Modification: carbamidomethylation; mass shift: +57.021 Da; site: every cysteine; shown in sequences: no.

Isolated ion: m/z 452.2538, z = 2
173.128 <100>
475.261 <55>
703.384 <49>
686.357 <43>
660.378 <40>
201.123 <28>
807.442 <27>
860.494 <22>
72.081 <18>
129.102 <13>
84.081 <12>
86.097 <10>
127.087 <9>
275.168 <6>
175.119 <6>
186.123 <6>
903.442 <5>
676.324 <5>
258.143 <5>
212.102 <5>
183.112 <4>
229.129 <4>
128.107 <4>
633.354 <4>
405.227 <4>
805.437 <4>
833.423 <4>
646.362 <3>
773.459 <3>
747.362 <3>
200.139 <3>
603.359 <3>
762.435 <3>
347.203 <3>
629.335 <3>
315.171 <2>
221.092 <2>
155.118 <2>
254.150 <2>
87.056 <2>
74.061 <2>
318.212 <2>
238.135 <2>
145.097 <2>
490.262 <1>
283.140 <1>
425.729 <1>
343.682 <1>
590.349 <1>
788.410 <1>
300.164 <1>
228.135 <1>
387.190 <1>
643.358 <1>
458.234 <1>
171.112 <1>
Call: SLGK(carb)AGATR, 0.90
Mods: carbamylation on K4
Theoretical neutral mass: 902.4934 Da
Precursor mass error: -0.4 ppm
Matched intensity: 59%
Bond coverage: 5 of 8
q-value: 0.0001
From protein: Large ribosomal subunit protein uL2 (rplB, Q9HWD8)
Species: Pseudomonas aeruginosa
Assigned peaks:
- 175.119: y1 +R
- 347.203: y3 +AT
- 475.261: y5 +AG
- 238.135: y5++
- 646.362: y6 +K(carb)
- 703.384: y7 +G
- 201.123: b2 +SL
- 258.143: b3 +G
- 458.234: y5-NH3
- 229.129: y5-H2O++
- 629.335: y6-NH3
- 315.171: y6-NH3++
- 686.357: y7-NH3
- 343.682: y7-NH3++
- 183.112: b2-H2O
- 173.128: a2
- 171.112: LG internal
- 300.164: GK(carb)A internal
- 74.061: Imm-T
- 86.097: Imm-L/I

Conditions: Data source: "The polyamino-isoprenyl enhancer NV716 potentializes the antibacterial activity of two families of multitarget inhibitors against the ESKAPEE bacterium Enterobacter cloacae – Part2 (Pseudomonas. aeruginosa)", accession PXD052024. The sample was prepared from Pseudomonas aeruginosa BWHPSA046. Experimental condition: strain: PAO1; material: total cell lysate; extract: streptavidin enrichment of desthiobiotin-clicked proteins. Digestion of the proteins employed trypsin. Instrument = Q Exactive Plus. Where isotope peaks gave a fragment's charge, it was converted to its singly charged m/z.